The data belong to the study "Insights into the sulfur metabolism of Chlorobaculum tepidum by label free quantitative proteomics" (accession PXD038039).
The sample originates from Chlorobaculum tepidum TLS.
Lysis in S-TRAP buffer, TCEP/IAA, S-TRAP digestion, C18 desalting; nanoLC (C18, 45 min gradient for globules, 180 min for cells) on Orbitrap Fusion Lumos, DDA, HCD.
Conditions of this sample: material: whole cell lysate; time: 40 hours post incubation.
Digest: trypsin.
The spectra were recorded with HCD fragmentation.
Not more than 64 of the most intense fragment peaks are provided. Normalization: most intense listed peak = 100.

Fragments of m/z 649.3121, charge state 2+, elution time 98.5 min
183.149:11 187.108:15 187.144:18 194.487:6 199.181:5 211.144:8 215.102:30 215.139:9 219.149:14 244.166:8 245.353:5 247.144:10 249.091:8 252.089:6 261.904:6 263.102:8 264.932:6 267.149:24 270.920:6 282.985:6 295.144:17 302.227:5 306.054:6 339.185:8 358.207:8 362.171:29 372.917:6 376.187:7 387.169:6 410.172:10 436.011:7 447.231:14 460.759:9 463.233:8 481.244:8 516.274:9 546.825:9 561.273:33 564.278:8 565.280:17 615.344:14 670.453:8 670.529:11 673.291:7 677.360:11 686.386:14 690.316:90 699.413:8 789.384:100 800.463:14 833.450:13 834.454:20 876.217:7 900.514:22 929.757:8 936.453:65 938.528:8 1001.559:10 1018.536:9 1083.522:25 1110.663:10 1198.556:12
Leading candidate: VDFFVENGTNR
ID confidence: 0.99
Chemical formula: C57H84N16O19 | Explained intensity: 55% | Bond coverage: 7 of 10 | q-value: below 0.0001 | Protein: D-alanine--D-alanine ligase (ddl, Q8KCR8) | Order taken from the database: G8-R11
Fragment annotation:
187.108: a2+
215.102: b2+
219.149: FV-CO internal
247.144: FV internal
263.102: DF internal
267.149: FF-CO internal
295.144: FF internal
362.171: b3+
376.187: FVE internal
410.172: DFF internal
447.231: y4+
561.273: y5+
673.291: y6-NH3+
690.316: y6+
789.384: y7+
936.453: y8+
1083.522: y9+
1198.556: y10+